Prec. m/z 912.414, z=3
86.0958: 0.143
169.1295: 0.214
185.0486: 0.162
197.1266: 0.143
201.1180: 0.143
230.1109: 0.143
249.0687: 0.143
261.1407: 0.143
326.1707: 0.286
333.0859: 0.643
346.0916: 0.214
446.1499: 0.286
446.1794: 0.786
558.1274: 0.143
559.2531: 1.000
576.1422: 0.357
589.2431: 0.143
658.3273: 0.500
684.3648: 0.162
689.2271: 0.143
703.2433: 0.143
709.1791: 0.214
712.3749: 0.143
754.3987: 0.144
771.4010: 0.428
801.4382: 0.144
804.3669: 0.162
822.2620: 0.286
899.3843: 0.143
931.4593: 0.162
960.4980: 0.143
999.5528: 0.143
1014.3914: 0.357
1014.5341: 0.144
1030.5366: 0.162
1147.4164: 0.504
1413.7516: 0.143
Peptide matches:
  [Carbamidomethyl]-C[Carbamidomethyl]DLLVLKPEAYQTPVELDDDDDD | 40%
  something unlisted | 60%
Observed mass: 2734.220 Da
Peak assignments:
  86.0958 imm(L/I)
  197.1266 internal PV
  230.1109 internal QT
  249.0687 y2
  326.1707 internal PVE
  333.0859 b2
  346.0916 y3-18
  559.2531 b4
  576.1422 y5-18
  658.3273 b5
  709.1791 y6
  771.4010 b6
  822.2620 y7
  1147.4164 y10

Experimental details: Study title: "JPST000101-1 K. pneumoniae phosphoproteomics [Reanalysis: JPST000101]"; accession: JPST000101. The origin of the sample is Klebsiella pneumoniae. Phosphoproteomics of bacteria using a phosphopeptide enrichment protocol designed to identify over 1000 phosphopeptides from a single bacterial sample, used to define serine/threonine phosphorylation motifs. The proteins had been digested by trypsin. The instrument in this experiment was TripleTOF 5600.